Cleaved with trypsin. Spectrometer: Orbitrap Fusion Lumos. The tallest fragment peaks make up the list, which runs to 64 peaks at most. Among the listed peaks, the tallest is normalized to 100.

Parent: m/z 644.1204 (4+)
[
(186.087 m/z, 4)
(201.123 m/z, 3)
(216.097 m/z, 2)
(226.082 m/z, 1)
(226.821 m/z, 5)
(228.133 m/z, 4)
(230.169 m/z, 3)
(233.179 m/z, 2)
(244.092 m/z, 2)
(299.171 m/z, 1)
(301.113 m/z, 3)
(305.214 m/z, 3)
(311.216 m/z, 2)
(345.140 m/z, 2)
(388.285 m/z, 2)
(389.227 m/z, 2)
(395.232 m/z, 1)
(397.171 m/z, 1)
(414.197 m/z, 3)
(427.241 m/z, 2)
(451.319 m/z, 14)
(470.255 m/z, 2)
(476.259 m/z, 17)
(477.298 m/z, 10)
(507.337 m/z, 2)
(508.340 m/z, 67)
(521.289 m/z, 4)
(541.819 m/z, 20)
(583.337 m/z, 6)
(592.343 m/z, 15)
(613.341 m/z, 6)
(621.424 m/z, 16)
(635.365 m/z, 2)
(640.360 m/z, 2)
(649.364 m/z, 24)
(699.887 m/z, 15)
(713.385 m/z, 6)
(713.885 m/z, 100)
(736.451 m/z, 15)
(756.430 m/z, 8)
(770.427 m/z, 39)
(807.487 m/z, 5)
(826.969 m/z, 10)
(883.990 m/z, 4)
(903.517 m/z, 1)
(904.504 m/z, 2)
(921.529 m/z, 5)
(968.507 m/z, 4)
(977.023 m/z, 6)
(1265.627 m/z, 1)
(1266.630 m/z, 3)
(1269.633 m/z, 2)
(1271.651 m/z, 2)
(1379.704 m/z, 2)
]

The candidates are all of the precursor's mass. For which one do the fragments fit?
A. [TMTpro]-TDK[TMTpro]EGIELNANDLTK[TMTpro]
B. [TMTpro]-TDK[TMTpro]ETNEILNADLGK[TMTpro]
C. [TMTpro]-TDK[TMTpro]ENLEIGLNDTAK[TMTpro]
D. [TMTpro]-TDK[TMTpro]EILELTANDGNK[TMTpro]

Final answer: B, [TMTpro]-TDK[TMTpro]ETNEILNADLGK[TMTpro]. b and y ions that find a matching peak: 4 for A, 17 for B, 4 for C and 4 for D.

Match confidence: 99%
Matched peaks: 186.087 = int NA, 216.097 = int TN, 226.082 = int NE-H2O, 228.133 = int LN, 244.092 = int NE, 299.171 = int LNA, 301.113 = int NAD, 305.214 = cleaved tag, 311.216 = y3++, 345.140 = int ETN, 414.197 = int LNAD, 451.319 = y1+, 477.298 = b3++, 508.340 = y2+, 521.289 = b2+, 541.819 = b4++, 583.337 = b5-H2O++, 592.343 = b5++, 621.424 = y3+, 640.360 = b6-H2O++, 649.364 = b6++, 713.885 = b7++, 736.451 = y4+, 770.427 = b8++, 807.487 = y5+, 826.969 = b9++, 883.990 = b10++, 903.517 = y6-H2O+, 904.504 = y6-NH3+, 921.529 = y6+, 968.507 = b12-NH3++, 977.023 = b12++